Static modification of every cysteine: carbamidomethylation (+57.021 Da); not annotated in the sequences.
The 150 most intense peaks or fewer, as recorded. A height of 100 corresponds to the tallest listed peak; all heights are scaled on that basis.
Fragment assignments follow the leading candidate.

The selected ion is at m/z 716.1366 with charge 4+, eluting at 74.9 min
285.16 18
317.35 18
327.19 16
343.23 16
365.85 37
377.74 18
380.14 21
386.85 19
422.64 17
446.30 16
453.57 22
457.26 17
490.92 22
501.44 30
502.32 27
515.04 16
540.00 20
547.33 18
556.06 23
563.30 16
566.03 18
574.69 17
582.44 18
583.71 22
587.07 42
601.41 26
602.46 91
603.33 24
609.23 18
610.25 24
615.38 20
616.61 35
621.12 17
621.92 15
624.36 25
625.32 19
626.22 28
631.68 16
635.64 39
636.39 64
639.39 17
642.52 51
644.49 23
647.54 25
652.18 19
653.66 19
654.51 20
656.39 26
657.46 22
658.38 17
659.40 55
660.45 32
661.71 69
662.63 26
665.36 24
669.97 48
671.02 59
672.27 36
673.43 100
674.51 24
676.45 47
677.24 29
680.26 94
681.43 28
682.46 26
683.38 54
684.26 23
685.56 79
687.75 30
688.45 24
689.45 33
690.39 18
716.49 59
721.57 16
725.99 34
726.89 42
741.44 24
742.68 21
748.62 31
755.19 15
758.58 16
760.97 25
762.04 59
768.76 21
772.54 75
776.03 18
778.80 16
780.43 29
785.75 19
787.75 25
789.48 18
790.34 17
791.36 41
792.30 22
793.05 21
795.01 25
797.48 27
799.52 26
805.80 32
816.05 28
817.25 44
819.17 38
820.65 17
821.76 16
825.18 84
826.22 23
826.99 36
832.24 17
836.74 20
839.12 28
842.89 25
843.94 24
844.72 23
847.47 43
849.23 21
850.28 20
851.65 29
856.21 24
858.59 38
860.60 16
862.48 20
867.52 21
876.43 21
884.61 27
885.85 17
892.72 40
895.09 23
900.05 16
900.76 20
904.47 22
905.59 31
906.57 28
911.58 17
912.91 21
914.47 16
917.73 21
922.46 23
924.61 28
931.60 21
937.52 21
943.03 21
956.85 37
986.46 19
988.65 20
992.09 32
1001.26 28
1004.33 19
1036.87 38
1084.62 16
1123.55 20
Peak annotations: y3 at 317.35 | y5 at 501.44 | y6 at 602.46 | y6 iso1 at 603.33 | b7 at 642.52 | y7 at 673.43 | y7 iso1 at 674.51 | y15 2+ at 680.26 | b8 at 741.44 | y16 2+ at 762.04 | y8 at 772.54 | y17 2+ at 797.48
Best candidate: SGDAPITVQQLGTAYVSATTGAVATALGLK
P(correct): 0.90
PTMs: none | Molecular formula: C125H209N33O43 | Error: -0.3 ppm | Share of listed intensity explained: 14% | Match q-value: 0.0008

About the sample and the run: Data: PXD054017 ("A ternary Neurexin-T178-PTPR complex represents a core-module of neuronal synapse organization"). The study's record names Mus musculus and Rattus norvegicus. Digestion protease: trypsin. Method used for fragmentation: CID. Fragment masses are of low resolution, good to about 0.5 m/z.